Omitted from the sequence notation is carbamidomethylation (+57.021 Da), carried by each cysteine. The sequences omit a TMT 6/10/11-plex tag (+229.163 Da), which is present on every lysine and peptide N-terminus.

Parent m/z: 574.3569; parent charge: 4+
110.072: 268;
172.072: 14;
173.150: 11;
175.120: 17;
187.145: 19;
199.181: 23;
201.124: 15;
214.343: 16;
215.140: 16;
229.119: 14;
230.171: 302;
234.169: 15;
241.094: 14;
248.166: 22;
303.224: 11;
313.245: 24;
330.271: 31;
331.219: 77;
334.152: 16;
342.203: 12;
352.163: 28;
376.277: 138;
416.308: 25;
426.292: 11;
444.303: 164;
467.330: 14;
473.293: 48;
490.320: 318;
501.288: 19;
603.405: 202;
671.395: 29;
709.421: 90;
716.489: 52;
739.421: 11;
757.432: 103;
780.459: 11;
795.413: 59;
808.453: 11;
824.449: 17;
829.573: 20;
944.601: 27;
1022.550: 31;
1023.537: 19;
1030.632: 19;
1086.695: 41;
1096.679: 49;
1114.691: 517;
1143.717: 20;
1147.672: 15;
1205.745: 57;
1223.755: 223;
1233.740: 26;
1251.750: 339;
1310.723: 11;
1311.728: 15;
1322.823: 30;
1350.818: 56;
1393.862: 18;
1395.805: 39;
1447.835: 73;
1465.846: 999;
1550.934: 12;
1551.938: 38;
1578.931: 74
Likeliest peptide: TIPTDKHVDLLINK
Confidence in the match: very strong
Runners-up: -
PTMs: only the fixed ones | Formula: C96[13C]12H183N22[15N]3O28 | Protein's organism: Homo sapiens
Matched peaks: b9 at 1465.846; b6 at 1114.691; b7 at 1251.750; y2 at 490.320; intact tag at 230.171; Imm-H at 110.072; a7 at 1223.755; y3 at 603.405; b2 at 444.303; y1 at 376.277; b5 at 757.432; internal-DKHV at 709.421; b1 at 331.219; b10 at 1578.931; b9-H2O at 1447.835; b8 at 1350.818; y4 at 716.489; b6-H2O at 1096.679; y2-NH3 at 473.293; a6 at 1086.695; a8 at 1322.823; internal-PTDK at 671.395; internal-HVD at 352.163; y6 at 944.601; b7-H2O at 1233.740; a2 at 416.308; y5 at 829.573; internal-DL-CO at 201.124; internal-DL at 229.119; internal-DLL at 342.203; a10 at 1550.934; internal-PTDKH at 808.453; b5-H2O at 739.421; a1 at 303.224; b2-H2O at 426.292

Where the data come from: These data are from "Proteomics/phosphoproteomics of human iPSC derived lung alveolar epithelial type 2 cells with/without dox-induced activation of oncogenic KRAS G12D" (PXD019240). Species sampled: Homo sapiens. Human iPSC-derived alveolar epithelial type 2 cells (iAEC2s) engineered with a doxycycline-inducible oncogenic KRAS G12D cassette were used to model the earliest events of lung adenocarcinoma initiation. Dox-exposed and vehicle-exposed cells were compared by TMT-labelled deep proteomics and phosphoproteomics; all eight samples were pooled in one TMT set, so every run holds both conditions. Conditions of this sample: strain: iPSC line with NKX2-1 GFP and SFTPC tdTomato reporters; material: iPSC-derived alveolar epithelial type 2 cells; genotype: doxycycline-inducible KRAS G12D in AAVS1; extract: whole proteome; tmt mix: doxycycline vs vehicle. Enzymatic digestion was performed using trypsin. MS/MS acquired on Q Exactive HF-X. Fragment m/z values are singly charged equivalents where a charge could be assigned, and as recorded otherwise.